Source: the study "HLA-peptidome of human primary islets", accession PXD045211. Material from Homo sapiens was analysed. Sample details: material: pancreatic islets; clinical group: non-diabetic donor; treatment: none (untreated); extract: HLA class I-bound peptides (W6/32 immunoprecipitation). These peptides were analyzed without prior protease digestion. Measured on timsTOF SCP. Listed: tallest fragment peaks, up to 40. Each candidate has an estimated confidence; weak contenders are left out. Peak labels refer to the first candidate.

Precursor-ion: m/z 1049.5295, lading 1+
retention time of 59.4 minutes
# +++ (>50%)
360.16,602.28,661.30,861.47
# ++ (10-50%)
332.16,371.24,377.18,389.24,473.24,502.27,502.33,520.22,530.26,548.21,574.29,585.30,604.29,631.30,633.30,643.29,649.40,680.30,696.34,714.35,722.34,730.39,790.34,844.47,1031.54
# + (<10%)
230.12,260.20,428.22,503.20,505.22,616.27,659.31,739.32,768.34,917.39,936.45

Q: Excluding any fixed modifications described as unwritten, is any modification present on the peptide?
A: The answer is no.

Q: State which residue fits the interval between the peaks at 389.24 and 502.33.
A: The gap comes to 113.09. The residue that fits is leucine or isoleucine (L/I), residue mass 113.08.

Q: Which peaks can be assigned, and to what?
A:
| m/z | ion |
|---|---|
| 260.20 | y(2) +KL |
| 389.24 | y(3) +E |
| 502.33 | y(4) +L |
| 649.40 | y(5) +F |
| 861.47 | y(7) +PD |
| 548.21 | b(5) |
| 661.30 | b(6) +L |
| 790.34 | b(7) +E |
| 643.29 | b(6)-H2O |
| 520.22 | a(5) |
| 633.30 | a(6) |
| 1031.54 | precursor-H2O |
| 360.16 | PDF internal |
| 473.24 | PDFL internal |
| 602.28 | PDFLE internal |

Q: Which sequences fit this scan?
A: GMPDFLEKL
Match probability: 99%
Other candidates: none

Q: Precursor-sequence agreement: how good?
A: m/z (calc) = 1049.5336; error = -3.9 ppm.

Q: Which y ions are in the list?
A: y2, y3, y4, y5 and y7.